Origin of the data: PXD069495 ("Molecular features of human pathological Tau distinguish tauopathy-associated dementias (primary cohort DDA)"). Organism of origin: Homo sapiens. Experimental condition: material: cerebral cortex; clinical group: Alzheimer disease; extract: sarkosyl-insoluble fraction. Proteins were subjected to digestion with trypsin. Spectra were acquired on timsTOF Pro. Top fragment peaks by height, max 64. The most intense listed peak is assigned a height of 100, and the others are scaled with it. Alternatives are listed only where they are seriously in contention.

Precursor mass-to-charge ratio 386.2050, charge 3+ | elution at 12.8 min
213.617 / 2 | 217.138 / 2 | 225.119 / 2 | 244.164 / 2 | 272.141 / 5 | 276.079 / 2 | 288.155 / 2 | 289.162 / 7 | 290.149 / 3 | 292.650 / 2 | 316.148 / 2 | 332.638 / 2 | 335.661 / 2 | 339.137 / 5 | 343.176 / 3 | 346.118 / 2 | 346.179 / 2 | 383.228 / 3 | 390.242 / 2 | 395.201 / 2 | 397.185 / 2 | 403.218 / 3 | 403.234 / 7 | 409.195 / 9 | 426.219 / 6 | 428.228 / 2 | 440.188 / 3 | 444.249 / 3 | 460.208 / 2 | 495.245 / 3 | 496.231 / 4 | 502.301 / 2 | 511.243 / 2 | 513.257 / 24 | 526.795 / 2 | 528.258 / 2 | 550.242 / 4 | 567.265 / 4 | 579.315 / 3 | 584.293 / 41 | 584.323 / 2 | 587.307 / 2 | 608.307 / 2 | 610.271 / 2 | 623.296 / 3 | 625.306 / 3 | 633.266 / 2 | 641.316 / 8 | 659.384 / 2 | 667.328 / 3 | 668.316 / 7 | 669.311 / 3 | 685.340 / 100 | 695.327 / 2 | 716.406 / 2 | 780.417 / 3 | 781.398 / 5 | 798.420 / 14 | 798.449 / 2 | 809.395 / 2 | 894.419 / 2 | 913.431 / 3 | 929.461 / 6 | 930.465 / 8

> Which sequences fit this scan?
AGVMITASHNR
Confidence: 0.99

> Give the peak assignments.
y3^2 = 213.617; y2 = 289.162; y5^2 = 292.650; y6^2 = 343.176; int MIT = 346.179; int TASH = 397.185; y3-17 = 409.195; y3 = 426.219; y4-18 = 495.245; y4-17 = 496.231; y4 = 513.257; y5-17 = 567.265; y5 = 584.293; y6-18 = 667.328; y6-17 = 668.316; y6 = 685.340; y7-18 = 780.417; y7-17 = 781.398; y7 = 798.420; y8 = 929.461

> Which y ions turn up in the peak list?
y2, y3, y4, y5, y6, y7 and y8.

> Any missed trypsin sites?
None present.